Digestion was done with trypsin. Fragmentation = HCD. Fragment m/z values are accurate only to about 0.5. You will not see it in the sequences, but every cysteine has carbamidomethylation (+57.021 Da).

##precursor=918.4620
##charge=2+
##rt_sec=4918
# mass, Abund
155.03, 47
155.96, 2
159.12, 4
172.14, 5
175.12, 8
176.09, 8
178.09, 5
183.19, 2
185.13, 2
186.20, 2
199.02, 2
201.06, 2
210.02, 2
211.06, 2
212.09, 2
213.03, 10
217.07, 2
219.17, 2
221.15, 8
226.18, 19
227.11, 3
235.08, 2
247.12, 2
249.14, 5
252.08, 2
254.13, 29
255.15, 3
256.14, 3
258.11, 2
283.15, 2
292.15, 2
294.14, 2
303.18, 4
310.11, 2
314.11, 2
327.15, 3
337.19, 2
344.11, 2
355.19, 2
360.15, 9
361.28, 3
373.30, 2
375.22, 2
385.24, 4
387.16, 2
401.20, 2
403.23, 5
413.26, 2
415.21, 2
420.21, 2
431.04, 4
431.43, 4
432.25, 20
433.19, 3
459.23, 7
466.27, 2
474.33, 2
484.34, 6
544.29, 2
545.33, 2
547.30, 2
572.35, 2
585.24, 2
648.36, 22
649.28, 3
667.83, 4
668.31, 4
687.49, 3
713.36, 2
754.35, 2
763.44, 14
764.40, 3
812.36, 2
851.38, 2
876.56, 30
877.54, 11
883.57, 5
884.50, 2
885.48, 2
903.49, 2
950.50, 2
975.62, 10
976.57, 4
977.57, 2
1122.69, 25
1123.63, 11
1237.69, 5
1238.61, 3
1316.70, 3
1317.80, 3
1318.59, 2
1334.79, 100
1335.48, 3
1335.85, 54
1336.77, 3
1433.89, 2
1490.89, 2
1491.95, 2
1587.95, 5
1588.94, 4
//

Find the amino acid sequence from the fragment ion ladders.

The uncharged mass of the precursor at m/z 918.4620 (2+) is 1834.909 Da.

Reading from the C-terminal end, the y series starts at water plus a proton (19.018):
y1 175.12: +156.10 = R
y ion 361.28: +186.16 = a gap that could be W, or A + D, or E + G, or S + V
y ion 432.25: +70.97 = A
y ion 547.30: +115.05 = D
y ion 648.36: +101.06 = T
y ion 763.44: +115.08 = D
y ion 876.56: +113.12 = L/I
y ion 975.62: +99.06 = V
y ion 1122.69: +147.07 = F
y ion 1237.69: +115.00 = D
y ion 1334.79: +97.10 = P
y ion 1433.89: +99.10 = V
y ion 1490.89: +57.00 = G
y ion 1587.95: +97.06 = P
Taking the last y ion from MH+ leaves 247.97 = a gap that could be F + T, or M(+15.99) + T

The b-ion series, read from the N-terminus, with a start of 1.007 (one proton):
b2 249.14: +248.13 = a gap that could be F + T, or M(+15.99) + T
b4 403.23: +154.09 = a gap that could be G + P

From these steps alone: (248.13 Da)PGVPDFVLDTDA(186.16 Da)R. L = Leu or Ile.

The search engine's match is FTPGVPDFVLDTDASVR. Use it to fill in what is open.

The gap of 248.13 is FT, calculated 248.116.
The gap of 186.16 is SV, calculated 186.100.
The whole peptide comes to 1834.910 Da, against 1834.909 measured.

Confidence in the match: 0.99
Peak annotations:
175.12 y(1)
221.15 a(2)
249.14 b(2)
361.28 y(3)
385.24 b(4)-H2O
403.23 b(4)
432.25 y(4)
433.19 y(4) 13C
484.34 b(5)-H2O
547.30 y(5)
648.36 y(6)
649.28 y(6) 13C
763.44 y(7)
764.40 y(7) 13C
876.56 y(8)
877.54 y(8) 13C
975.62 y(9)
976.57 y(9) 13C
1122.69 y(10)
1123.63 y(10) 13C
1237.69 y(11)
1238.61 y(11) 13C
1316.70 y(12)-H2O
1317.80 y(12)-NH3
1334.79 y(12)
1433.89 y(13)
1490.89 y(14)
1491.95 y(14) 13C
1587.95 y(15)
1588.94 y(15) 13C